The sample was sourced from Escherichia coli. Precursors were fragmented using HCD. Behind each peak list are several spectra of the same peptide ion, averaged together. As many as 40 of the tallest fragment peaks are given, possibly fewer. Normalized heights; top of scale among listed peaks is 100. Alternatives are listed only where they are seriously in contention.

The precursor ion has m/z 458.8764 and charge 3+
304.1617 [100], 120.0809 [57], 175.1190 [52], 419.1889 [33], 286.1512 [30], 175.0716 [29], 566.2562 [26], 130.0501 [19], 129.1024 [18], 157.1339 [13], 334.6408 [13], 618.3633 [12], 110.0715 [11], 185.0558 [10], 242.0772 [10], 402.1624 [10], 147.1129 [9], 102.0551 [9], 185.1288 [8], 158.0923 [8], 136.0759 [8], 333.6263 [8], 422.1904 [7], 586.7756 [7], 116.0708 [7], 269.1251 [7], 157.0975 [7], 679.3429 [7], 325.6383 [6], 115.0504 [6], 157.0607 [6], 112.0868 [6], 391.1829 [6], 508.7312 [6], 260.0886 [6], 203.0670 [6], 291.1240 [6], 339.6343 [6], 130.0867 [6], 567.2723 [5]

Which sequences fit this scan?
DSGVVSELFDER with a sodium ion in place of a proton (+21.982 Da); the site is not settled - confident

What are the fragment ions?
- 175.1190: y1
- 304.1617: y2
- 419.1889: y3
- 566.2562: y4
- 679.3429: y5
- 508.7312: y8 2+
- 586.7756: y10 2+
- 203.0670: b2
- 260.0886: b3
- 158.0923: y1-NH3
- 286.1512: y2-H2O
- 402.1624: y3-NH3
- 185.0558: b2-H2O
- 242.0772: b3-H2O
- 175.0716: a2
- 129.1024: int(GV-CO)
- 157.0975: int(GV)
- 102.0551: imm E
- 112.0868: imm R-NH3
- 120.0809: imm F